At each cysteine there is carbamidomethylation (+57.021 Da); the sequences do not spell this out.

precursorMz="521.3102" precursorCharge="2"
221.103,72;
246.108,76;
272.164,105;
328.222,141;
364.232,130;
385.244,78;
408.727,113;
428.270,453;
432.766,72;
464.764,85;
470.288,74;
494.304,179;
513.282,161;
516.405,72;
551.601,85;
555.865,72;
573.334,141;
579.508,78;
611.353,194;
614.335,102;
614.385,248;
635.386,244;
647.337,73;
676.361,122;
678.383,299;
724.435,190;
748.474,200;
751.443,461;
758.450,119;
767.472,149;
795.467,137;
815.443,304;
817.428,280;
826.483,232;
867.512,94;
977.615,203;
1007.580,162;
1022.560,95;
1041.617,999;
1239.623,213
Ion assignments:
m/z 678.383: y6+
m/z 815.443: y7+
m/z 464.764: y8++
m/z 364.232: b3+
m/z 635.386: b6+
m/z 748.474: b7+
m/z 614.385: y6-CH4SO+
m/z 751.443: y7-CH4SO+
m/z 432.766: y8-CH4SO++
Candidates:
1. LLHGTLIM(+15.99)K (0.99)
Explained intensity: 28%
Bonds covered: 5 of 8
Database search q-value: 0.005
Protein match: Integrator complex subunit 11 (Ints11, Q9CWS4)
Location: 478-486
Organism: Mus musculus

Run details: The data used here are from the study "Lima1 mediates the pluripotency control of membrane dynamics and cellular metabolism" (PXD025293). Origin (species): Mus musculus. Protease: trypsin. The mass spectrometer was timsTOF Pro. Peaks come from MaxQuant's processed lists, in which most multiply charged fragments are given as 1+.